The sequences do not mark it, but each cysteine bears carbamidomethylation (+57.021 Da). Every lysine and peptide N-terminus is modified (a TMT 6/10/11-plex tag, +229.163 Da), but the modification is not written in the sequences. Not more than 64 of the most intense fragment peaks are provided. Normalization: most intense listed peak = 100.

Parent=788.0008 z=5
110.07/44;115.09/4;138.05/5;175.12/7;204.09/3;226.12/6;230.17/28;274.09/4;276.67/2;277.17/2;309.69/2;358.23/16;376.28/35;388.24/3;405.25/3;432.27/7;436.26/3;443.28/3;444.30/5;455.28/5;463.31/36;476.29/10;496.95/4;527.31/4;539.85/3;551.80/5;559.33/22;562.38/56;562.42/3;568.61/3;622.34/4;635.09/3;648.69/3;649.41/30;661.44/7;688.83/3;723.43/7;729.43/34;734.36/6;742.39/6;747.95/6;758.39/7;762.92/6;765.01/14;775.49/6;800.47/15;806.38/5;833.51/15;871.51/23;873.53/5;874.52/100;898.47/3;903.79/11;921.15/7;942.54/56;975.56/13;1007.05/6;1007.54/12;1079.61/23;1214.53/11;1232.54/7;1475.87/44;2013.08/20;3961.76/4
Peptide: TIDLGAAAHYTGDKAS[Phospho]PDQNASTHTPQSSVK
Posterior probability: 0.90
Modifications: phosphorylation on S16; Theoretical neutral mass: 3934.9671 Da; Intensity explained: 63%; Backbone bonds with an ion: 14 of 30; Protein match: Clathrin interactor 1 (CLINT1, Q14677); Residues: 284-314; Order not fixed by the main ion series: T1-I2, L4-G5, Y10-D13, K14-A15, S16-H24, P26-Q27, S29-V30
Identified fragments: y6 = 874.52, b8 = 942.54, y3 = 562.38, imm(H) = 110.07, y1 = 376.28, b5 = 729.43, y4 = 649.41, tag ion = 230.17, b9 = 1079.61, b7 = 871.51, b3 = 559.33, b16-H3PO4 = 2013.08, b6 = 800.47, y7 = 975.56, b16-H3PO4++ isotope = 1007.54, b13++ = 758.39, int(PQ) = 226.12, b16-H3PO4++ = 1007.05, b2 = 444.30, b15+++ = 648.69

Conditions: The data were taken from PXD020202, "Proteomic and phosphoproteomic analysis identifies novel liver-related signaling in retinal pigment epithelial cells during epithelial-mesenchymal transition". The analysed material came from Homo sapiens. The study examines early signaling and protein abundance changes during epithelial-mesenchymal transition of human induced pluripotent stem cell-derived retinal pigment epithelium monolayers. EMT was induced by enzymatic dissociation or by co-treatment with TGF-beta and TNF-alpha, and the proteome and phosphoproteome were measured at 1 hour and 12 hours. Ten samples were multiplexed with TMT 10-plex. The sample: strain: hiPSC-derived retinal pigment epithelium (from IMR-90 fibroblast iPSCs); material: cells. Cleaved with trypsin. MS used: Q Exactive. Note that fragments of known charge are reported as if singly charged.